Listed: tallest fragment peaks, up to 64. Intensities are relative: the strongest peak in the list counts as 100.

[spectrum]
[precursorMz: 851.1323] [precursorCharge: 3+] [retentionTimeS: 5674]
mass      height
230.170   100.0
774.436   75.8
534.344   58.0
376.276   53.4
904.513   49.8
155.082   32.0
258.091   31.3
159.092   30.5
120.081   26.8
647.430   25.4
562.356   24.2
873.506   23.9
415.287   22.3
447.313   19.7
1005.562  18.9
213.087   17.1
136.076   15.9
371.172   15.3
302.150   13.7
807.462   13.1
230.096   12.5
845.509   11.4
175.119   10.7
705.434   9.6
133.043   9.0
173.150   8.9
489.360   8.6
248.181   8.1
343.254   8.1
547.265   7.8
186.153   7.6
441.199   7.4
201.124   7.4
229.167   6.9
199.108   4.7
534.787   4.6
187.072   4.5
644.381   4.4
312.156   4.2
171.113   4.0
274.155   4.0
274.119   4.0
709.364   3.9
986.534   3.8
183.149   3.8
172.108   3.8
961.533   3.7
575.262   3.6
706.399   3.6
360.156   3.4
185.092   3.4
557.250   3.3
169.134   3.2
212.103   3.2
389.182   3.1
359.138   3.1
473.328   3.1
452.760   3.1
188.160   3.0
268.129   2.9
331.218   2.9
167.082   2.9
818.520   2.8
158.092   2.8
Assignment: GK[TMT6plex]FPDVPGFSWVTPC[Carbamidomethyl]ISAK[TMT6plex], probability 0.99
Formula: C114[13C]8H185N25[15N]2O30S; Calculated mass: 2550.3710 Da; Precursor error: +1.6 ppm; Intensity explained: 81%; Bond coverage: 11 of 18; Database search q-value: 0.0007; Protein match: Arginase-1 (Arg1, Q61176); Species: Mus musculus
Peaks accounted for: 120.081 is immonium F; 133.043 is immonium C(cam); 155.082 is int PG; 159.092 is immonium W; 171.113 is int TP-CO; 185.092 is int PD-CO; 199.108 is int TP; 201.124 is int VT; 213.087 is int PD; 230.096 is int PC[Carbamidomethyl]-CO; 230.170 is intact tag; 258.091 is int PC[Carbamidomethyl]; 274.119 is int SW; 302.150 is int PGF; 312.156 is int PDV; 359.138 is int TPC[Carbamidomethyl]; 360.156 is int FPD; 371.172 is int PC[Carbamidomethyl]I; 376.276 is y1; 389.182 is int PGFS; 415.287 is b2; 447.313 is y2; 452.760 is y6^2+; 534.344 is y3; 562.356 is b3; 575.262 is int PGFSW; 647.430 is y4; 774.436 is b5; 807.462 is y5; 845.509 is a6; 873.506 is b6; 904.513 is y6; 1005.562 is y7

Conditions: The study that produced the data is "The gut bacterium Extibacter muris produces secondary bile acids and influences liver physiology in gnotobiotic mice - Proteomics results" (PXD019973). Sample origin: Mus musculus. Protease: trypsin. Acquisition instrument: Q Exactive HF.